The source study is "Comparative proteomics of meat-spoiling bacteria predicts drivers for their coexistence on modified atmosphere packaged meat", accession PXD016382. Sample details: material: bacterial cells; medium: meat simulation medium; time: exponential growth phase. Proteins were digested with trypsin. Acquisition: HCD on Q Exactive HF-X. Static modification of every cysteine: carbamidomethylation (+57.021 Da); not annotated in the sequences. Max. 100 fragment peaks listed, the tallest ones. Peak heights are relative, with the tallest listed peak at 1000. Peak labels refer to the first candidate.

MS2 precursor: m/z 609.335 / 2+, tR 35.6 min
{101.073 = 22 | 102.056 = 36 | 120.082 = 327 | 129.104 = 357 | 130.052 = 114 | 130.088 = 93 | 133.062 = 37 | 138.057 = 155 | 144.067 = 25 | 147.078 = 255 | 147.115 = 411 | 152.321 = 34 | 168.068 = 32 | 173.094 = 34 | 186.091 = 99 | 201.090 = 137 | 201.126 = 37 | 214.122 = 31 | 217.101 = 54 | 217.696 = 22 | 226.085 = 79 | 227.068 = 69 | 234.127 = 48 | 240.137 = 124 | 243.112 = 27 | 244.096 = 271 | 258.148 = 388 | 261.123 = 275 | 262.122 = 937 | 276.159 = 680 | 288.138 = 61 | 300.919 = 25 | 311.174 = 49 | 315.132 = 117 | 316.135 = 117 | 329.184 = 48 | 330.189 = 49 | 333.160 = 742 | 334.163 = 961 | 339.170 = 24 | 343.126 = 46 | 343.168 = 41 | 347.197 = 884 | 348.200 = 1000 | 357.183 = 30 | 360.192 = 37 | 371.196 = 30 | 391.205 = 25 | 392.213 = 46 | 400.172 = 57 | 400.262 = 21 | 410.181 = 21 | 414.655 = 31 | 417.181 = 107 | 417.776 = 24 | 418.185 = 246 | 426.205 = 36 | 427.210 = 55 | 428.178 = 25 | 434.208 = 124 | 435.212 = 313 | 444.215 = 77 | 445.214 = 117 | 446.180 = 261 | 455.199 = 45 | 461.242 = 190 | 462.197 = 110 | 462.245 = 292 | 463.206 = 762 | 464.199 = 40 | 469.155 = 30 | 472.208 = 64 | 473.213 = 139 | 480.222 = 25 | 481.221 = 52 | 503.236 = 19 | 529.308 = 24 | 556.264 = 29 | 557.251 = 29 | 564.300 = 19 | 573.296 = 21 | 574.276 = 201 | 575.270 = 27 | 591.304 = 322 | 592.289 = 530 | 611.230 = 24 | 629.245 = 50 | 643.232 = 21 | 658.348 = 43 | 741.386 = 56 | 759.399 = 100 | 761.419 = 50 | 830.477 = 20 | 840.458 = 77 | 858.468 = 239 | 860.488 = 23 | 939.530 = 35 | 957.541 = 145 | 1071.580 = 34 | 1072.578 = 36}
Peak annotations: 147.078 (y(1)), 261.123 (y(2)), 360.192 (y(3)), 400.262 (b(4)), 529.308 (b(5)), 658.348 (b(6)), 759.399 (b(7)), 858.468 (b(8)), 957.541 (b(9)), 1071.580 (b(10)), 130.052 (y(1)-NH3), 243.112 (y(2)-H2O), 244.096 (y(2)-NH3), 343.168 (y(3)-NH3), 741.386 (b(7)-H2O), 371.196 (b(7)-H2O++), 840.458 (b(8)-H2O), 939.530 (b(9)-H2O), 830.477 (a(8)), 101.073 (imm Q), 102.056 (imm E), 1072.578 (b(10) M+1)
Proposed peptide: KASIEETVVNQ
Match confidence: very likely, 90%
Other possibilities: -
PTMs: none
Elemental formula: C51H88N14O20
Theoretical neutral mass: 1216.6299 Da
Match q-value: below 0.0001
Source protein: Na+/H+ antiporter NhaC (nhaC, A0AAW8R4T2)
Order taken from the database: K1-I4